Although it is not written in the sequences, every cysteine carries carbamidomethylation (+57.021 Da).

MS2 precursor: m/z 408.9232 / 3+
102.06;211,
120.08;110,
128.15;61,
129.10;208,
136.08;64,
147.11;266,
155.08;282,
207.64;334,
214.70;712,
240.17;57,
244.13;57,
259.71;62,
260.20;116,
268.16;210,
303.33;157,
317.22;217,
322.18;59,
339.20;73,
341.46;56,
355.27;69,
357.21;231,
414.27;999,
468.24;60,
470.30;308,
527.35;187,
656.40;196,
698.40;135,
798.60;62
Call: DKILVELPGIK (prob. 0.99)
Modified residues: none
Bond coverage: 9 of 10
Residues the ladder does not order: D1-K2
Peak identities:
ion	m/z
Imm-E	102.06
y1-H2O+	129.10
y1+	147.11
PG internal	155.08
y4++	207.64
b2+	244.13
y2+	260.20
LPG internal	268.16
y3+	317.22
b3-H2O+	339.20
KIL internal	355.27
b3+	357.21
y4+	414.27
b4+	470.30
y5+	527.35
y6+	656.40
b6+	698.40

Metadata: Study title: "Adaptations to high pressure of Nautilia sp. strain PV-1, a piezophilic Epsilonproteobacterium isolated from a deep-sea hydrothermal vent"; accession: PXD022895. Sample origin: Nautilia sp. PV-1. Conditions of this sample: strain: PV-1; material: cells; genome: NZ_CP026530. The peptides result from digestion with trypsin. Spectrometer: Q Exactive HF.